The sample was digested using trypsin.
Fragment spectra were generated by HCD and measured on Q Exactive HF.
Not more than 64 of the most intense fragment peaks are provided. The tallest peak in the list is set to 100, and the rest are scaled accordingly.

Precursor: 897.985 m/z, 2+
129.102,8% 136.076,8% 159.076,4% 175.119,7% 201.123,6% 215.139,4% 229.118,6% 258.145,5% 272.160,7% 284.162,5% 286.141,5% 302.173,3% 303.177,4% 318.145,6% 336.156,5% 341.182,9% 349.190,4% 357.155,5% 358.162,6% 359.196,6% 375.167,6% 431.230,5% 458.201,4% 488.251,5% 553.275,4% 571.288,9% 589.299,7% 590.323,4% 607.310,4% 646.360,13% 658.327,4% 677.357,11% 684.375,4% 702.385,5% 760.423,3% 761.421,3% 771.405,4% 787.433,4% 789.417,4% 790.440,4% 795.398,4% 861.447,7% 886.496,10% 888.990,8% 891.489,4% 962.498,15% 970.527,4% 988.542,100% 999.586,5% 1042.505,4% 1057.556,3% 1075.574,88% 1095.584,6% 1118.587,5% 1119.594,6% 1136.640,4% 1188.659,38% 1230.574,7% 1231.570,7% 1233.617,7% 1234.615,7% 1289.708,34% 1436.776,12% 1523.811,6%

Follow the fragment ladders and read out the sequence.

A neutral mass of 1793.955 Da follows from the precursor at m/z 897.985 with charge 2+.

The y-ion series, read from the C-terminus, with a start of 19.018 (water plus a proton):
y1 175.119: +156.101 = R
y? 303.177: +128.058 = tentatively Q, or A + G, order unknown
y? 590.323: +287.146 = tentatively M + R, or T + W, order unknown
y? 677.357: +87.034 = S
y? 790.440: +113.083 = L/I
y? 891.489: +101.049 = T
y? 988.542: +97.053 = P
y? 1075.574: +87.032 = S
y? 1188.659: +113.085 = L/I
y? 1289.708: +101.049 = T
y? 1436.776: +147.068 = F
y? 1523.811: +87.035 = S
The gap from the last y ion to the whole peptide (MH+) is 271.15, which corresponds to residues left unassigned

b series, read from the N-terminus, beginning at a proton (1.007):
b2 159.076: +158.069 = tentatively A + S, or G + T, order unknown
b3 272.160: +113.084 = L/I
b4 359.196: +87.036 = S
b6 607.310: +248.114 = tentatively F + T, order unknown

Reading, N- to C-terminus: [158.069 Da]LSFTLSPTLS[287.146 Da][128.058 Da]R (unresolved stretches are given as masses). Any L could be I.

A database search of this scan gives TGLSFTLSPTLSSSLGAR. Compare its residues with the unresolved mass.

TG accounts for the 158.069 gap (calc. 158.069).
SSL accounts for the 287.146 gap (calc. 287.148).
GA accounts for the 128.058 gap (calc. 128.059).
Calculated mass 1793.952 Da; observed 1793.955 Da.

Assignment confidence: secure, 99%
Annotated peaks: b2 = 159.076 | y1 = 175.119 | internal LS = 201.123 | internal TL = 215.139 | internal GLS = 258.145 | b3 = 272.160 | internal TLS-H2O = 284.162 | internal SPT = 286.141 | internal TLS = 302.173 | y3 = 303.177 | internal SFT-H2O = 318.145 | internal SFT = 336.156 | b4-H2O = 341.182 | b4 = 359.196 | b5-H2O = 488.251 | b6-H2O = 589.299 | y6 = 590.323 | b6 = 607.310 | y7 = 677.357 | b7-H2O = 702.385 | b8-H2O = 789.417 | y8 = 790.440 | y9 = 891.489 | y10-H2O = 970.527 | y10 = 988.542 | y11-H2O = 1057.556 | y11 = 1075.574 | y12 = 1188.659 | y13 = 1289.708 | y14 = 1436.776 | y15 = 1523.811